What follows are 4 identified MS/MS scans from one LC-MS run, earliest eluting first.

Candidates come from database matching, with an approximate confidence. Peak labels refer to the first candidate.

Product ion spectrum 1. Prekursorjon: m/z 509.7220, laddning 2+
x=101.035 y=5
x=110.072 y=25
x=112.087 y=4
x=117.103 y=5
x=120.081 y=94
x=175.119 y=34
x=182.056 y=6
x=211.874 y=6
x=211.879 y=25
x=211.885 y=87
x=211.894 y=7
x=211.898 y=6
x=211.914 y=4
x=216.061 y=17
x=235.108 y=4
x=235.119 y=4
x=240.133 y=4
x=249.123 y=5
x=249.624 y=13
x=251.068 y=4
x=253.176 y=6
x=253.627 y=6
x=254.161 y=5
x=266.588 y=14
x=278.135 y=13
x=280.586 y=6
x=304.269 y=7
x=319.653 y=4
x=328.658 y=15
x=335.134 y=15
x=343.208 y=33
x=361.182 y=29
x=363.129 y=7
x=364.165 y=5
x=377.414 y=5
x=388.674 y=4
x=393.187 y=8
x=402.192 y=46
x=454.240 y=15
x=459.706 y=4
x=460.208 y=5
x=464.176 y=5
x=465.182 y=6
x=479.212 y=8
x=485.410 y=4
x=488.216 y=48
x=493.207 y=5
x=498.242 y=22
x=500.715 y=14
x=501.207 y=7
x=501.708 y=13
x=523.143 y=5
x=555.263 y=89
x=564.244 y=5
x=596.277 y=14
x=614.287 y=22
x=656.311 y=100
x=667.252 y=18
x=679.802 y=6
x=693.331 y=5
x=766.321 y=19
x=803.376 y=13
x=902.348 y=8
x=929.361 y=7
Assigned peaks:
175.119	y(1) +R
361.182	y(3) +GE
498.242	y(4) +H
249.624	y(4)++
555.263	y(5) +G
278.135	y(5)++
656.311	y(6) +T
328.658	y(6)++
803.376	y(7) +F
402.192	y(7)++
459.706	y(8)++ +D
101.035	b(1) +(+43.01)-G
216.061	b(2) +D
363.129	b(3) +F
464.176	b(4) +T
319.653	y(6)-H2O++
393.187	y(7)-H2O++
335.134	a(3)
500.715	precursor-H2O++
501.207	precursor-NH3++
249.123	int(FT)
110.072	imm(H)
112.087	imm(R-NH3)
120.081	imm(F)
460.208	y(8)++ M+1
Top candidate: (+43.01)-GDFTGHGER (confidence 99%)
Source protein: Transcription factor 20 (TCF20, Q9UGU0); Position in protein: 734-742; Neutral mass: 1017.429 Da

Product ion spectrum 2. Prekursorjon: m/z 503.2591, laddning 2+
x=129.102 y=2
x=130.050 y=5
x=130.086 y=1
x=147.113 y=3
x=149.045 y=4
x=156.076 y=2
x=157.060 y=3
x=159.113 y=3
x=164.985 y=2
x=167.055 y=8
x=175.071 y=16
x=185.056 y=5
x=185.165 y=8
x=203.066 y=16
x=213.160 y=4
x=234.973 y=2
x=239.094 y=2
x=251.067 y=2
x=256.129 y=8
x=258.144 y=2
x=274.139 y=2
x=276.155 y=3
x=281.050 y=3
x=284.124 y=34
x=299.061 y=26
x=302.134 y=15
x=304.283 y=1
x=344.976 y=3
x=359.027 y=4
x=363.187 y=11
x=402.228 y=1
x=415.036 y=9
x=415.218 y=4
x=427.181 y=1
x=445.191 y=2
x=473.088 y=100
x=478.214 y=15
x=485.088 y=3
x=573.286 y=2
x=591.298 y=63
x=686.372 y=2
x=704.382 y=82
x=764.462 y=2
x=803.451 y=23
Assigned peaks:
147.113	y(1) +K
276.155	y(2) +E
363.187	y(3) +S
478.214	y(4) +D
591.298	y(5) +L
704.382	y(6) +I
803.451	y(7) +V
402.228	y(7)++
203.066	b(2) +DS
302.134	b(3) +V
415.218	b(4) +I
129.102	y(1)-H2O
130.086	y(1)-NH3
258.144	y(2)-H2O
573.286	y(5)-H2O
686.372	y(6)-H2O
185.056	b(2)-H2O
284.124	b(3)-H2O
175.071	a(2)
274.139	a(3)
185.165	int(VI-CO)
213.160	int(VI)
445.191	int(LDSE)
Top candidate: DSVILDSEK (confidence 99%)
Source protein: Retroelement silencing factor 1 (RESF1, Q9HCM1); Position in protein: 1159-1167; Neutral mass: 1004.504 Da

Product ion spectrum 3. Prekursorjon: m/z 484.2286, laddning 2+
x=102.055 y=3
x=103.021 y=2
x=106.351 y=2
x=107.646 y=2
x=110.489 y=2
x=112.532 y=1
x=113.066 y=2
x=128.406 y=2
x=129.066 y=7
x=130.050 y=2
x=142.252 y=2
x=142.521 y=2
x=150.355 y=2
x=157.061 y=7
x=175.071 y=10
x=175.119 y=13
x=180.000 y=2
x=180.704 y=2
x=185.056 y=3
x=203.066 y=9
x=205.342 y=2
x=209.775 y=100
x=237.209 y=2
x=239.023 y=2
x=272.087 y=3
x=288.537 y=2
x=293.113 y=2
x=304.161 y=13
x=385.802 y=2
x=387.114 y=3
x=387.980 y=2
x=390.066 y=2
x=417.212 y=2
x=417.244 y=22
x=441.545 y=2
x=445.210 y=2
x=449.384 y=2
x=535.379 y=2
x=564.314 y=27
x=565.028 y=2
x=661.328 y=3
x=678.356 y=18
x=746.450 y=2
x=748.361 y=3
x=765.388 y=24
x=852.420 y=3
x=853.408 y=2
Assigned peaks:
175.119	y(1) +R
304.161	y(2) +E
417.244	y(3) +I
564.314	y(4) +F
678.356	y(5) +N
765.388	y(6) +S
852.420	y(7) +S
203.066	b(2) +N(+0.98)S
661.328	y(5)-NH3
748.361	y(6)-NH3
185.056	b(2)-H2O
272.087	b(3)-H2O
387.114	b(4)-NH3
175.071	a(2)
102.055	imm(E)
Top candidate: N(+0.98)SSNFIER (confidence 99%)
Source protein: Zinc finger MYM-type protein 2 (ZMYM2, Q9UBW7); Position in protein: 134-141; Neutral mass: 966.443 Da

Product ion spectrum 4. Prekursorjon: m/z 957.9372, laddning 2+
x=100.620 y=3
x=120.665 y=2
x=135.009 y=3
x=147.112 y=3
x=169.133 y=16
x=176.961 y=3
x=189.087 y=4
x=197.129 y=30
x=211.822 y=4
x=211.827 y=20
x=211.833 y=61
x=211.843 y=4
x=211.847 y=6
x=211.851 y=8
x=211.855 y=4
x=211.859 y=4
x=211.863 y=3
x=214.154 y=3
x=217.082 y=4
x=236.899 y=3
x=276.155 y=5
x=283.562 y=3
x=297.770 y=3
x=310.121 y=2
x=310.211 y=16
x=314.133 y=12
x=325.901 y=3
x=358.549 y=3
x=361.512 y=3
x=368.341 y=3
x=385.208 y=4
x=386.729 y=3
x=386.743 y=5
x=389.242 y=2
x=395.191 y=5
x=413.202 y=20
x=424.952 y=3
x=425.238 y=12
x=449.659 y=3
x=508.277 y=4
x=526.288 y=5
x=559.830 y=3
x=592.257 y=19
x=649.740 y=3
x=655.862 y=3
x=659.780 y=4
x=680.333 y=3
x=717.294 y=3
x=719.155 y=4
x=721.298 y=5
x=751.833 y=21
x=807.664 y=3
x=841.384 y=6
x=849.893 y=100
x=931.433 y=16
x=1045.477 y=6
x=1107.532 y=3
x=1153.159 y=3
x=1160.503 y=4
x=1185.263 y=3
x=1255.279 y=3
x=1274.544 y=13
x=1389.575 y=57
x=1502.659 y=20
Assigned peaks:
147.112	y(1) +K
276.155	y(2) +E
592.257	y(5) +SND
721.298	y(6) +E
931.433	y(8) +PL
1045.477	y(9) +N
1160.503	y(10) +D
1274.544	y(11) +N
1389.575	y(12) +N(+0.98)
1502.659	y(13) +I
751.833	y(13)++
849.893	y(15)++ +PV
217.082	b(2) +SE
314.133	b(3) +P
413.202	b(4) +V
526.288	b(5) +I
841.384	y(15)-NH3++
395.191	b(4)-H2O
508.277	b(5)-H2O
189.087	a(2)
385.208	a(4)
169.133	int(PV-CO)
197.129	int(PV)
310.211	int(PVI)
425.238	int(PVIN(+0.98))
Top candidate: SEPVIN(+0.98)NDNPLESNDEK (confidence 98%)
Source protein: Nuclear autoantigen Sp-100 (SP100, P23497); Position in protein: 350-366; Neutral mass: 1913.860 Da

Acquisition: Species sampled: Homo sapiens. The digesting enzyme was trypsin. Dissociation method: HCD.